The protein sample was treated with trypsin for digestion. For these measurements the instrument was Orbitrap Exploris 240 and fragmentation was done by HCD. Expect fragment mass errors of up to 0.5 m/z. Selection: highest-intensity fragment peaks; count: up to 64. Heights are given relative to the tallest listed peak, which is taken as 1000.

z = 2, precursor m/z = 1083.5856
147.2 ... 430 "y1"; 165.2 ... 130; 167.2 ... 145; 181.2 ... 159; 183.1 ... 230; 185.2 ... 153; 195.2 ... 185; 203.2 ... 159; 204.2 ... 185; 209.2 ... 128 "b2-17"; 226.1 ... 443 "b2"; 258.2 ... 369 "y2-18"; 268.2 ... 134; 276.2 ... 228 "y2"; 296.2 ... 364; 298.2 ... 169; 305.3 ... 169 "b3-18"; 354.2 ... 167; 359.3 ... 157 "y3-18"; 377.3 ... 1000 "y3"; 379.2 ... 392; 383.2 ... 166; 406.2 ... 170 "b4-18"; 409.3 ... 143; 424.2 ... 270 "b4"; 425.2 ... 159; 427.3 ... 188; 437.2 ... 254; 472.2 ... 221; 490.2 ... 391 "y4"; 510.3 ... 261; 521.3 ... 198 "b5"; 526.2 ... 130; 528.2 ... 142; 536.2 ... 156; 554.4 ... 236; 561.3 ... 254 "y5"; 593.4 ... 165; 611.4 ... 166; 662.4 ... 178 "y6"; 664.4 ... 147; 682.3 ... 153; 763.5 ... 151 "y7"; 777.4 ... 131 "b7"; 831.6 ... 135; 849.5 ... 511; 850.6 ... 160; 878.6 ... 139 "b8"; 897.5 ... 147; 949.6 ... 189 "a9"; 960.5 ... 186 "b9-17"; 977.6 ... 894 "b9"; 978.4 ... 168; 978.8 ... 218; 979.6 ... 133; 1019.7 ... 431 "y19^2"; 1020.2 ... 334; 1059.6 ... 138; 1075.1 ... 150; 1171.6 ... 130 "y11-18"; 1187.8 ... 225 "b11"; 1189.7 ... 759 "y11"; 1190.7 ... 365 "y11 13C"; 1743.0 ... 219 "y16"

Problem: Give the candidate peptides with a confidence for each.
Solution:
#1 KPPTPQQTVPISETTALTEK - high